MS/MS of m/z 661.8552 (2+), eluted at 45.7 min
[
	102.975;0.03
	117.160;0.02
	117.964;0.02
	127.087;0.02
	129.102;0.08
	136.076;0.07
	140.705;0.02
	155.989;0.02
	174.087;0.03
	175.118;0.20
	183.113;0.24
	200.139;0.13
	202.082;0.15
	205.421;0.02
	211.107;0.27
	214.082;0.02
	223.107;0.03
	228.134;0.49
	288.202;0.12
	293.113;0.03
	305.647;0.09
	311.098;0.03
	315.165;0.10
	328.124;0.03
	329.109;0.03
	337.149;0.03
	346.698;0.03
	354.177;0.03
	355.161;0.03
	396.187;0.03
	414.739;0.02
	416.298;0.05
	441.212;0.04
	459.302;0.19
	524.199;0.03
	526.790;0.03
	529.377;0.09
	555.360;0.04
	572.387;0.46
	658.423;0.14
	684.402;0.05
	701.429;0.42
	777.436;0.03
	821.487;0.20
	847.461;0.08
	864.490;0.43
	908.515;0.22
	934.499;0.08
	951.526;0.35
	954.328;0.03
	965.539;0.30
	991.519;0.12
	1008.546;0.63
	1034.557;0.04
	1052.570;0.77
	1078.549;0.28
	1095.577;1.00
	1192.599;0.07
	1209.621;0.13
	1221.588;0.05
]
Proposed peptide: LNSGSYELK[Carbamyl]LR [good]
Modifications: carbamylation on K9; Explained intensity: 68%; Cleavages seen: 10 of 10; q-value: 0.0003; From protein: Titin (Ttn, A2ASS6); Position in protein: 28727-28737; Taxon: Mus musculus; Precursor neutral mass: 1321.696 Da; Residues the ladder does not order: none
Interpreted peaks: 136.076 [imm. Y] | 174.087 [int. NS-CO] | 175.118 [y1] | 200.139 [a2] | 202.082 [int. NS] | 211.107 [b2-NH3] | 228.134 [b2] | 288.202 [y2] | 293.113 [int. YE] | 315.165 [b3] | 354.177 [b4-H2O] | 355.161 [b4-NH3] | 441.212 [b5-H2O] | 459.302 [y3] | 555.360 [y4-NH3] | 572.387 [y4] | 684.402 [y5-NH3] | 701.429 [y5] | 847.461 [y6-NH3] | 864.490 [y6] | 934.499 [y7-NH3] | 951.526 [y7] | 991.519 [y8-NH3] | 1008.546 [y8] | 1078.549 [y9-NH3] | 1095.577 [y9] | 1192.599 [y10-NH3] | 1209.621 [y10]

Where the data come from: Species sampled: Mus musculus. Sample details: genotype: PABPN1 knockdown (shRNA); extract: acetyl-lysine peptide enrichment. The digest was prepared with trypsin. Mass spectrometer used: Q Exactive.